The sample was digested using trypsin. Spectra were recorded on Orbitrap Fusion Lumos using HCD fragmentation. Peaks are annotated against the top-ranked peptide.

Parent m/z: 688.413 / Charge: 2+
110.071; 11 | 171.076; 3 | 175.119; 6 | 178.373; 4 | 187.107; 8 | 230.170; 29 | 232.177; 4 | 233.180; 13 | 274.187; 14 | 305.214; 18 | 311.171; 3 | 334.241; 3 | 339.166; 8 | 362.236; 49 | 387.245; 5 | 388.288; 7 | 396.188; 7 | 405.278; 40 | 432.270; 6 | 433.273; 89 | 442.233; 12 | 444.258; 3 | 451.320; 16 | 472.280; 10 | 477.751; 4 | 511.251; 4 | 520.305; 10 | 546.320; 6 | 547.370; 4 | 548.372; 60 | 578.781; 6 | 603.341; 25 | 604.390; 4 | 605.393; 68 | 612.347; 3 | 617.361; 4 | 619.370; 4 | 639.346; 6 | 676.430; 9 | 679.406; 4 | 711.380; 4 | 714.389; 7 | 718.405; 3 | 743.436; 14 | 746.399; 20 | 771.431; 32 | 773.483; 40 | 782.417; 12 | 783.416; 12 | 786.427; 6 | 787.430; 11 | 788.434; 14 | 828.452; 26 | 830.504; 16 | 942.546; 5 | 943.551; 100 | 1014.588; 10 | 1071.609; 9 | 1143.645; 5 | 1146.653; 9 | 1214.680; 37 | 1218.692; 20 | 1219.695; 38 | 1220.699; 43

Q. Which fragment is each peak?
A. 451.320 = y1, 548.372 = y2, 605.393 = y3, 943.551 = y7, 472.280 = y7²⁺, 1014.588 = y8, 362.236 = b1, 433.273 = b2, 771.431 = b6, 828.452 = b7, 334.241 = a1, 405.278 = a2, 743.436 = a6, 679.406 = precursor-H2O²⁺, 339.166 = internal PGSP, 396.188 = internal PGSPG, 305.214 = whole tag

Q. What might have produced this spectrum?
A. (+304.21)-GAPGSPGPK(+304.21) (very likely)

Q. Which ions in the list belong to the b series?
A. b1, b2, b6 and b7.

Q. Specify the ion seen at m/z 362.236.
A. m/z 362.236 represents b1, namely the first residue (G), charge 1+.